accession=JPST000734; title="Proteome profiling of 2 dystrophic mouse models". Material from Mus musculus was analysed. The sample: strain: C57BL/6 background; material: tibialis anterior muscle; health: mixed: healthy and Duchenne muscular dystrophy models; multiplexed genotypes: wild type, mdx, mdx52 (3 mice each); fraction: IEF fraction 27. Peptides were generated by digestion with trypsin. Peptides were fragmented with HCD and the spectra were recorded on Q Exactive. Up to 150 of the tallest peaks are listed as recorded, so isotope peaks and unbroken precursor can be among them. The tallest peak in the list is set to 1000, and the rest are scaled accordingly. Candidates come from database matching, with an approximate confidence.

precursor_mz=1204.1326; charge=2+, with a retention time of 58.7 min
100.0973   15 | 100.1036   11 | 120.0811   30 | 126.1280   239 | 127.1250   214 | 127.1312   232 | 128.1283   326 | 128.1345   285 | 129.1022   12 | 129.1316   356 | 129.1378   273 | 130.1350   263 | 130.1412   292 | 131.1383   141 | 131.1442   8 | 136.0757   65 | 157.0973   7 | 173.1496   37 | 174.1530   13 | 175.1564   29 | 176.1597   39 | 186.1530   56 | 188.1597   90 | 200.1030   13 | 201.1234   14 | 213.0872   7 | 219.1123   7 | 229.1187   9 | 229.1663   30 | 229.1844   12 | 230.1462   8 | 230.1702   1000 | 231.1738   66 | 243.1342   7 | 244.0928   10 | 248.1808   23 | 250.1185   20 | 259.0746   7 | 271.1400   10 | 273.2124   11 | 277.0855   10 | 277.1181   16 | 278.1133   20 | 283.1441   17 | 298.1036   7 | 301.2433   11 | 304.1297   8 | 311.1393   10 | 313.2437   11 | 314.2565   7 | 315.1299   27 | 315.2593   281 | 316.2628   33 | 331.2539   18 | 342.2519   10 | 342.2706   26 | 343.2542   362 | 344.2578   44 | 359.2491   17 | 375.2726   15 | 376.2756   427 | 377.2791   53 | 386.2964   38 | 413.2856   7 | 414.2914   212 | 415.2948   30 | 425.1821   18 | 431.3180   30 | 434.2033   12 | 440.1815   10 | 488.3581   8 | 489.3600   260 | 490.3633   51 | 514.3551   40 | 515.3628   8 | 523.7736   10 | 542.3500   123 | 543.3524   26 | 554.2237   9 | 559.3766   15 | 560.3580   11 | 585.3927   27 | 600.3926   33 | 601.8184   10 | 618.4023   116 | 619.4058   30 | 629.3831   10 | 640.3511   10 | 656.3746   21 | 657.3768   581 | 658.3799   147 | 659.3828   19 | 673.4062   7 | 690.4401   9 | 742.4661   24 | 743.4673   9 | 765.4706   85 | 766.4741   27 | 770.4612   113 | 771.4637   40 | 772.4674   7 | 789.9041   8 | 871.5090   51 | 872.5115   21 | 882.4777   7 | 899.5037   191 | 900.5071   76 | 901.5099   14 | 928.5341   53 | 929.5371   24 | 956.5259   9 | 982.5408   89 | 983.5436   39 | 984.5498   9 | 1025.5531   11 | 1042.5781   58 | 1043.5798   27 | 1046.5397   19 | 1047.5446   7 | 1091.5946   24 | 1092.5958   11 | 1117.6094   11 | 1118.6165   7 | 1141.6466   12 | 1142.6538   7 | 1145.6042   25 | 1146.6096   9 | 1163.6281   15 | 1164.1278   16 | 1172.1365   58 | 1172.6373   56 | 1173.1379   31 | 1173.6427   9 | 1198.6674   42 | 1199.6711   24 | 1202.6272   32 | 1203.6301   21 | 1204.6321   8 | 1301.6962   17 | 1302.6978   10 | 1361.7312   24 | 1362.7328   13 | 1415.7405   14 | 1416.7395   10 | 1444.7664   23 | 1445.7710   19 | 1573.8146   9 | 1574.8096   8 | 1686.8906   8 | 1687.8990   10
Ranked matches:
1. [+229.1629]-IAQDLEM[+15.9949]YGVNYFEIK[+229.1629], probability 99%
Chemical formula: C105[13C]8H173N21[15N]2O32S
Cleavages seen: 15 of 15
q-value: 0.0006
Source protein: Radixin (Rdx, P26043)
Location: 194-209
Species: Mus musculus
Observed mass: 2406.251 Da
Order not fixed by the main ion series: none
Explained peaks: 120.0811 = imm. F, 126.1280 = reporter ion, 127.1250 = reporter ion, 127.1312 = reporter ion, 128.1283 = reporter ion, 128.1345 = reporter ion, 129.1022 = GV-CO internal, 129.1316 = reporter ion, 129.1378 = reporter ion, 130.1350 = reporter ion, 130.1412 = reporter ion, 131.1383 = reporter ion, 131.1442 = reporter ion, 136.0757 = imm. Y, 157.0973 = GV internal, 200.1030 = AQ internal, 201.1234 = DL-CO internal, 229.1187 = DL internal, 230.1702 = tag ion, 231.1738 = tag ion isotope, 243.1342 = LE internal, 244.0928 = QD internal, 250.1185 = NY-CO internal, 259.0746 = EM[+15.9949]-H2O internal, 271.1400 = GVN internal, 277.0855 = EM[+15.9949] internal, 277.1181 = FE internal, 278.1133 = NY internal, 283.1441 = YF-CO internal, 311.1393 = YF internal, 315.1299 = AQD internal, 315.2593 = a1, 316.2628 = a1 isotope, 343.2542 = b1, 344.2578 = b1 isotope, 359.2491 = y1-NH3, 376.2756 = y1, 377.2791 = y1 isotope, 386.2964 = a2, 414.2914 = b2, 415.2948 = b2 isotope, 425.1821 = NYF internal, 434.2033 = YGVN internal, 440.1815 = YFE internal, 489.3600 = y2, 490.3633 = y2 isotope, 514.3551 = a3, 515.3628 = a3 isotope, 542.3500 = b3, 543.3524 = b3 isotope, 554.2237 = NYFE internal, 600.3926 = y3-H2O, 618.4023 = y3, 619.4058 = y3 isotope, 629.3831 = a4, 640.3511 = b4-NH3, 657.3768 = b4, 658.3799 = b4 isotope, 659.3828 = b4 2nd isotope, 742.4661 = a5, 743.4673 = a5 isotope, 765.4706 = y4, 766.4741 = y4 isotope, 770.4612 = b5, 771.4637 = b5 isotope, 772.4674 = b5 2nd isotope, 871.5090 = a6, 872.5115 = a6 isotope, 882.4777 = b6-NH3, 899.5037 = b6, 900.5071 = b6 isotope, 901.5099 = b6 2nd isotope, 928.5341 = y5, 929.5371 = y5 isotope, 982.5408 = b7-CH4SO, 983.5436 = b7-CH4SO isotope, 984.5498 = b7-CH4SO 2nd isotope, 1025.5531 = y6-NH3, 1042.5781 = y6, 1043.5798 = y6 isotope, 1046.5397 = b7, 1047.5446 = b7 isotope, 1141.6466 = y7, 1142.6538 = y7 isotope, 1145.6042 = b8-CH4SO, 1146.6096 = b8-CH4SO isotope, 1172.1365 = precursor-CH4SO++, 1172.6373 = precursor-CH4SO++ isotope, 1173.1379 = precursor-CH4SO++ 2nd isotope, 1173.6427 = precursor-CH4SO++ 3rd isotope, 1198.6674 = y8, 1199.6711 = y8 isotope, 1202.6272 = b9-CH4SO, 1203.6301 = b9-CH4SO isotope, 1204.6321 = b9-CH4SO 2nd isotope, 1301.6962 = b10-CH4SO, 1302.6978 = b10-CH4SO isotope, 1361.7312 = y9, 1362.7328 = y9 isotope, 1415.7405 = b11-CH4SO, 1416.7395 = b11-CH4SO isotope, 1444.7664 = y10-CH4SO, 1445.7710 = y10-CH4SO isotope, 1573.8146 = y11-CH4SO, 1574.8096 = y11-CH4SO isotope, 1686.8906 = y12-CH4SO, 1687.8990 = y12-CH4SO isotope